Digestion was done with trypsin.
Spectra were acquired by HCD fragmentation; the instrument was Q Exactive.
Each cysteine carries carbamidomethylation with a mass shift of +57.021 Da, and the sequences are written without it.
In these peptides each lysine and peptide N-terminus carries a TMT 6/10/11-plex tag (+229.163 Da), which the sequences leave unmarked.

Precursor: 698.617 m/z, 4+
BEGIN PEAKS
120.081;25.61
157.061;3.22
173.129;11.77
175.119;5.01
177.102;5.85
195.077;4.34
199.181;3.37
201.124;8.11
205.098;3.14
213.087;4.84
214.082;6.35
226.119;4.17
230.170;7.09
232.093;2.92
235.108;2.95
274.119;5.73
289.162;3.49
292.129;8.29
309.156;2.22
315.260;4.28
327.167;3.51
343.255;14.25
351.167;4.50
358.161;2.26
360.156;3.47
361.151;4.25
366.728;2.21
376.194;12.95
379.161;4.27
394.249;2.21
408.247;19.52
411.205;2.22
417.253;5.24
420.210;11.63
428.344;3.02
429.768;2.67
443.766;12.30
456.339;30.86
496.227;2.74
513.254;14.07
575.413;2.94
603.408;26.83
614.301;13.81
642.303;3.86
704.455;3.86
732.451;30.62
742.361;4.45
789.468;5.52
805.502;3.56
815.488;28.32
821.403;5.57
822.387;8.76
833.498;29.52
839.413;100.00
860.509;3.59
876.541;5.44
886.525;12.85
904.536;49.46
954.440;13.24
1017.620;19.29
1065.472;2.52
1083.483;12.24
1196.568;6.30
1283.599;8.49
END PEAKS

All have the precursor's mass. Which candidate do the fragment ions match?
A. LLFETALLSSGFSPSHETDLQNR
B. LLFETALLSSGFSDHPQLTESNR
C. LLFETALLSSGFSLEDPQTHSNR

Answer: C, LLFETALLSSGFSLEDPQTHSNR.

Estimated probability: 0.99
Fragment ions: 175.119 [y1] | 289.162 [y2] | 376.194 [y3] | 513.254 [y4] | 614.301 [y5] | 742.361 [y6] | 839.413 [y7] | 420.210 [y7++] | 954.440 [y8] | 1083.483 [y9] | 1196.568 [y10] | 1283.599 [y11] | 642.303 [y11++] | 343.255 [b1] | 456.339 [b2] | 603.408 [b3] | 732.451 [b4] | 833.498 [b5] | 904.536 [b6] | 1017.620 [b7] | 496.227 [y4-NH3] | 821.403 [y7-H2O] | 822.387 [y7-NH3] | 411.205 [y7-H2O++] | 1065.472 [y9-H2O] | 815.488 [b5-H2O] | 886.525 [b6-H2O] | 315.260 [a1] | 428.344 [a2] | 575.413 [a3] | 704.455 [a4] | 805.502 [a5] | 876.541 [a6] | 173.129 [internal-LS-CO] | 177.102 [internal-GF-CO] | 201.124 [internal-LS] | 205.098 [internal-GF] | 213.087 [internal-DP] | 214.082 [internal-SSG-H2O] | 226.119 [internal-PQ] | 232.093 [internal-SSG] | 235.108 [internal-FS] | 274.119 [internal-SGF-H2O] | 292.129 [internal-SGF] | 309.156 [internal-PQT-H2O] | 327.167 [internal-PQT] | 358.161 [internal-LED] | 379.161 [internal-SSGF] | 120.081 [imm. F] | 230.170 [whole tag]